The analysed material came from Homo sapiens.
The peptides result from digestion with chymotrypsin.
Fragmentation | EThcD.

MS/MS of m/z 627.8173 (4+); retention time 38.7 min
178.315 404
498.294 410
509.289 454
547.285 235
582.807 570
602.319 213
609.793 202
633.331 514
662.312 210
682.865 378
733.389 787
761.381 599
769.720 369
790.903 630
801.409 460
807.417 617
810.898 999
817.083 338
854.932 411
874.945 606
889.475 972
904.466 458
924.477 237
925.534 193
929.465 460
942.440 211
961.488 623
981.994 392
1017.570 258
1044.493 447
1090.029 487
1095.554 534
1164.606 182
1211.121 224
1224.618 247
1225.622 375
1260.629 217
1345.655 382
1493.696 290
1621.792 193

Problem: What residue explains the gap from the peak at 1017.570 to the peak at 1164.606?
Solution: The interval measures 147.036 and matches methionine (M) with oxidation, residue mass 147.035.

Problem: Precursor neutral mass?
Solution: Result 2507.240 Da; calc: (m/z − 1.00728) × 4.

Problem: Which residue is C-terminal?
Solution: Residue: serine (S).

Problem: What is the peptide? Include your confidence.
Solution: TSNNIDVKKM[Oxidation]TVTDQVNC[Carbamidomethyl]PKLS
Assignment confidence: near certain, 99%

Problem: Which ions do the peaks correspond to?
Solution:
* 509.289 = c9²⁺
* 547.285 = c5
* 582.807 = c10²⁺
* 633.331 = c11²⁺
* 662.312 = c6
* 682.865 = c12²⁺
* 733.389 = c13²⁺
* 761.381 = c7
* 769.720 = c20³⁺
* 790.903 = c14²⁺
* 801.409 = z7
* 807.417 = c21³⁺
* 810.898 = z14²⁺
* 854.932 = c15²⁺
* 874.945 = z15²⁺
* 889.475 = c8
* 904.466 = c16²⁺
* 924.477 = z16²⁺
* 929.465 = z8
* 961.488 = c17²⁺
* 981.994 = z17²⁺
* 1017.570 = c9
* 1044.493 = z9
* 1090.029 = c19²⁺
* 1095.554 = z19²⁺
* 1164.606 = c10
* 1260.629 = y11
* 1345.655 = z12
* 1493.696 = z13+H
* 1621.792 = z14+H

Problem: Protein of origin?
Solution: Apolipoprotein D (APOD, P05090), residues 168 to 189.

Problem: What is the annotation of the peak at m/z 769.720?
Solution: The peak at m/z 769.720 belongs to c20³⁺, i.e. the first 20 residues (TSNNIDVKKMTVTDQVNCPK), charge 3+.

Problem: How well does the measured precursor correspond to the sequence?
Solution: We calculate m/z 627.8163, so the error is +1.6 ppm.

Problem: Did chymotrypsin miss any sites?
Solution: The count is 1, after L21.